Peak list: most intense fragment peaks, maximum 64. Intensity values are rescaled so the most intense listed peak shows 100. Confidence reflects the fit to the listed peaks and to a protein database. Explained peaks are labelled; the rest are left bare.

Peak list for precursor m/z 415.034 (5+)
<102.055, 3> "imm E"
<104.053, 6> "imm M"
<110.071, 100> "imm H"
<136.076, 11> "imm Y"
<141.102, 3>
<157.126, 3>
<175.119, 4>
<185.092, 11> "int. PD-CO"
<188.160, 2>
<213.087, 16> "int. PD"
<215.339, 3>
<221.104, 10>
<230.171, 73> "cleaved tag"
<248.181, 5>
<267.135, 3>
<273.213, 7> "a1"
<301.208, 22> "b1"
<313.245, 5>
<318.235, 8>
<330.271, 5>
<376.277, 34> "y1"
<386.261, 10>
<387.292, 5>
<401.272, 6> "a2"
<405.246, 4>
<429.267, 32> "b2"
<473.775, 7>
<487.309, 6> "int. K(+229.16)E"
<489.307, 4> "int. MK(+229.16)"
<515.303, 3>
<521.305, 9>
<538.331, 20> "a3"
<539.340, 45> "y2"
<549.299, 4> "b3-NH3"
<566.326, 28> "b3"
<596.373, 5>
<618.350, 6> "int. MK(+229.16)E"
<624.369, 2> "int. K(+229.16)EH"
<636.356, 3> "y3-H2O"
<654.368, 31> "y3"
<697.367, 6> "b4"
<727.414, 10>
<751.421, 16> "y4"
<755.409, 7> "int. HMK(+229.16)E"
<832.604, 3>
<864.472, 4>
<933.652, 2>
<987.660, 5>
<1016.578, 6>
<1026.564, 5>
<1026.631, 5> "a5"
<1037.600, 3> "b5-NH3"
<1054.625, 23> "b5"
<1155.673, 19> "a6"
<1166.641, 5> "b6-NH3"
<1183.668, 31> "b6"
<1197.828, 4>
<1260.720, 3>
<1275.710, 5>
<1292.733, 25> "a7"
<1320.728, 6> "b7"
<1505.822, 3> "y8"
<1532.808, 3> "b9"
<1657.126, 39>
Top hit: (+229.16)-AQHMK(+229.16)EHPDYK(+229.16)
Confidence: high
Other contenders: none
PTMs: a TMT 6/10/11-plex tag on the N-terminus, a TMT 6/10/11-plex tag on K5 and a TMT 6/10/11-plex tag on K11; Share of listed intensity explained: 78%; Cleavages seen: 10 of 10; Observed mass: 2070.134 Da

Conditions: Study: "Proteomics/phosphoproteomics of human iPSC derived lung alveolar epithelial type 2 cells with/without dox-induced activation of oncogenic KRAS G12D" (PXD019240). The sample under study is from Homo sapiens. Conditions of this sample: strain: iPSC line with NKX2-1 GFP and SFTPC tdTomato reporters; material: iPSC-derived alveolar epithelial type 2 cells; genotype: doxycycline-inducible KRAS G12D in AAVS1; extract: whole proteome; tmt mix: doxycycline vs vehicle. The sample was digested using trypsin. Note that the instrument was Q Exactive HF-X. Fragments with a clear isotope pattern were recalculated as singly charged ions.